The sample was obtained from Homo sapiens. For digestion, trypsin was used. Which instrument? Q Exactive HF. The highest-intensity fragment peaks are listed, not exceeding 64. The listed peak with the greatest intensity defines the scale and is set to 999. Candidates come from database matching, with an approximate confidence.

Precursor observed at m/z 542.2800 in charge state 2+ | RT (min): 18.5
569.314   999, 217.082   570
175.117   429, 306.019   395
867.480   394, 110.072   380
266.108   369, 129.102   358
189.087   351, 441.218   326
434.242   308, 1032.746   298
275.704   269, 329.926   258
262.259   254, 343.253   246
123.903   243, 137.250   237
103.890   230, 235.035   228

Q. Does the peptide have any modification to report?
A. No, none.

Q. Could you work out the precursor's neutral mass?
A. Evaluating 2 × (m/z − 1.00728) gives 1082.545 Da.

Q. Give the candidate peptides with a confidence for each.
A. SEANIKHER
How sure: high, 98%

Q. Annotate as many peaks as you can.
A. 175.117 (y1), 441.218 (y3), 569.314 (y4), 867.480 (y7), 434.242 (y7++), 217.082 (b2), 189.087 (a2), 110.072 (imm H)

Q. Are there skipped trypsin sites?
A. It contains 1, located after K6.

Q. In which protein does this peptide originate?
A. Endonuclease/exonuclease/phosphatase family domain-containing protein 1 (EEPD1, Q7L9B9), residues 561 to 569.

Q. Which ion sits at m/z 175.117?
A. What appears at m/z 175.117 is y1, namely the last residue (R), charge 1+.

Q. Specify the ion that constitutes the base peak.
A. Ion: y4. m/z: 569.314. Corresponds to the last 4 residues (KHER), charge 1+.